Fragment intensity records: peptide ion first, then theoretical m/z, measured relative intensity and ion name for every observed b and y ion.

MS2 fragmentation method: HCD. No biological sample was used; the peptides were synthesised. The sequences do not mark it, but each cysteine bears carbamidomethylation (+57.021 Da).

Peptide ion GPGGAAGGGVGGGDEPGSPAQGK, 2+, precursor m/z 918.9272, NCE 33
147.113 : 7 "y1"; 155.081 : 8 "b2"; 204.134 : 23 "y2"
212.103 : 14 "b3"; 269.124 : 11 "b4"; 332.193 : 22 "y3"
340.162 : 26 "b5"; 403.230 : 8 "y4"; 411.199 : 20 "b6"
468.220 : 9 "b7"; 500.283 : 100 "y5"; 525.242 : 6 "b8"
582.263 : 9 "b9"; 587.315 : 15 "y6"; 644.336 : 5 "y7"
681.331 : 11 "b10"; 738.353 : 4 "b11"; 741.389 : 93 "y8"
870.432 : 16 "y9"; 967.423 : 7 "b14"; 985.458 : 5 "y10"
1042.480 : 8 "y11"; 1096.465 : 12 "b15"; 1099.501 : 10 "y12"
1156.523 : 39 "y13"; 1255.591 : 6 "y14"; 1312.613 : 8 "y15"
1337.572 : 7 "b18"; 1369.634 : 9 "y16"; 1426.656 : 13 "y17"
1497.693 : 8 "y18"

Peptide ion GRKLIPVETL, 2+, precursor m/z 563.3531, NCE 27
132.102 : 16 "y1"; 214.130 : 2 "b2"; 233.150 : 64 "y2"
284.700 : 1 "b5++"; 333.227 : 5 "b6++"; 342.225 : 2 "b3"
362.192 : 10 "y3"; 382.761 : 20 "b7++"; 447.282 : 61 "b8++"
455.309 : 7 "b4"; 456.792 : 1 "y8++"; 461.261 : 1 "y4"
497.806 : 84 "b9++"; 558.313 : 52 "y5"; 568.393 : 100 "b5"
665.446 : 4 "b6"; 671.397 : 3 "y6"; 764.514 : 38 "b7"
893.557 : 57 "b8"; 912.576 : 1 "y8"; 994.604 : 4 "b9"

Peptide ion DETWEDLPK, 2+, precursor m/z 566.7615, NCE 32
147.113 : 17 "y1"; 244.166 : 100 "y2"; 245.077 : 84 "b2"
346.124 : 17 "b3"; 357.250 : 20 "y3"; 394.203 : 4 "y6++"
444.727 : 9 "y7++"; 472.277 : 21 "y4"; 532.204 : 15 "b4"
601.319 : 64 "y5"; 776.273 : 2 "b6"; 787.398 : 69 "y6"
888.446 : 73 "y7"

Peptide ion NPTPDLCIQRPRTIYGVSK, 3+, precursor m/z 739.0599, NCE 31
147.113 : 13 "y1"; 212.103 : 28 "b2"; 234.145 : 15 "y2"
313.151 : 7 "b3"; 845.975 : 19 "y14++"; 903.488 : 5 "y15++"
952.015 : 100 "y16++"; 1002.538 : 23 "y17++"; 1051.065 : 5 "y18++"

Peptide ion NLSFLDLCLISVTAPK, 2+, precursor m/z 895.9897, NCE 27
147.113 : 14 "y1"; 228.134 : 58 "b2"; 244.166 : 45 "y2"
315.166 : 25 "b3"; 315.203 : 24 "y3"; 416.250 : 14 "y4"
515.319 : 14 "y5"; 602.351 : 42 "y6"; 690.346 : 14 "b6"
715.435 : 32 "y7"; 828.519 : 30 "y8"; 988.550 : 100 "y9"
1101.634 : 42 "y10"; 1216.661 : 75 "y11"; 1329.745 : 66 "y12"
1476.777 : 32 "b13"; 1476.813 : 32 "y13"; 1563.845 : 59 "y14"

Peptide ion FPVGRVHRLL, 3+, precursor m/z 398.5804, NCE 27
132.102 : 2 "y1"; 245.128 : 2 "b2"; 245.186 : 1 "y2"
319.211 : 1 "y5++"; 401.287 : 1 "y3"; 425.772 : 17 "y7++"
475.306 : 53 "y8++"; 523.833 : 100 "y9++"; 538.346 : 1 "y4"
637.414 : 1 "y5"